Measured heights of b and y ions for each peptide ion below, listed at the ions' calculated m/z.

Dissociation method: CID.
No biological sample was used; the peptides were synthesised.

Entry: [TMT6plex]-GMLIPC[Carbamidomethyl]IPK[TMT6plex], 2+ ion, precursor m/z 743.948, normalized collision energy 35
287.192: I = 3 (b1)
376.276: I = 5 (y1)
418.232: I = 15 (b2)
473.328: I = 56 (y2)
531.316: I = 56 (b3)
586.413: I = 5 (y3)
644.400: I = 84 (b4)
843.496: I = 100 (y5)
901.484: I = 6 (b6)
956.580: I = 9 (y6)
1014.568: I = 12 (b7)
1069.664: I = 3 (y7)

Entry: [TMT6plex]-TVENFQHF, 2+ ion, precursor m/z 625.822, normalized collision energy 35
303.145: I = 28 (y2)
331.218: I = 2 (b1)
430.286: I = 4 (b2)
431.204: I = 3 (y3)
543.282: I = 57 (b7²⁺)
559.329: I = 11 (b3)
578.272: I = 3 (y4)
673.372: I = 16 (b4)
692.315: I = 4 (y5)
820.440: I = 17 (b5)
821.358: I = 8 (y6)
920.426: I = 7 (y7)
948.499: I = 100 (b6)

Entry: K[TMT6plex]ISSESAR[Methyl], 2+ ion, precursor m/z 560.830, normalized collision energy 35
189.135: I = 32 (y1)
238.627: I = 2 (y4²⁺)
260.172: I = 6 (y2)
282.143: I = 2 (y5²⁺)
347.204: I = 73 (y3)
387.732: I = 2 (b5²⁺)
431.248: I = 4 (b6²⁺)
466.766: I = 5 (b7²⁺)
471.349: I = 34 (b2)
476.246: I = 4 (y4)
645.413: I = 12 (b4)
650.310: I = 22 (y6)
763.394: I = 4 (y7)
774.456: I = 100 (b5)
861.488: I = 26 (b6)
932.525: I = 66 (b7)

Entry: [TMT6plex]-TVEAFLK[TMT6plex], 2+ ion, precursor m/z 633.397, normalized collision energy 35
331.218: I = 36 (b1)
376.276: I = 69 (y1)
430.286: I = 33 (b2)
489.360: I = 47 (y2)
559.329: I = 100 (b3)
636.428: I = 3 (y3)
707.465: I = 80 (y4)
777.434: I = 49 (b5)
836.508: I = 63 (y5)
890.518: I = 43 (b6)
935.576: I = 68 (y6)